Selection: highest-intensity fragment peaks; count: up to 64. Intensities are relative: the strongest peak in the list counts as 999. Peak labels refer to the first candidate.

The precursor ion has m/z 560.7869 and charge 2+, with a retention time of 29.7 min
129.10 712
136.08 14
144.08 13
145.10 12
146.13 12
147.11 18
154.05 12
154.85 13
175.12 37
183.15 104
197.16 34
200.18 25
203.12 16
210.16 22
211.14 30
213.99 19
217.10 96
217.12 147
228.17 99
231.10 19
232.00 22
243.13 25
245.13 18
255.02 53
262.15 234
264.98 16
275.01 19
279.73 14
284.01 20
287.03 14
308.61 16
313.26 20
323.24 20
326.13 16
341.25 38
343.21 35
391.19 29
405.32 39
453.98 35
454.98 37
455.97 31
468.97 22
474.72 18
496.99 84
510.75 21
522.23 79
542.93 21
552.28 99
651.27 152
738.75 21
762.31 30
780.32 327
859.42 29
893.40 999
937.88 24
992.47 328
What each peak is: 175.12: y1 | 262.15: y2 | 391.19: y3 | 522.23: y4 | 651.27: y5 | 780.32: y6 | 893.40: y7 | 992.47: y8 | 228.17: b2 | 341.25: b3 | 859.42: b7 | 245.13: y2-NH3 | 762.31: y6-H2O | 210.16: b2-H2O | 211.14: b2-NH3 | 323.24: b3-H2O | 200.18: a2 | 313.26: a3 | 552.28: prec-NH3 2+ | 243.13: int LE
Suggested sequence: KVLEEMESR (99%)
Chemical formula: C46H81N13O17S
Calculated mass: 1119.5594 Da
Error: -0.1 ppm
Intensity explained: 59%
Cleavages seen: 8 of 8
Species: Homo sapiens
Neutral mass: 1119.559 Da

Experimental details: The sample was taken from Homo sapiens. Tandem mass spectra were obtained by HCD.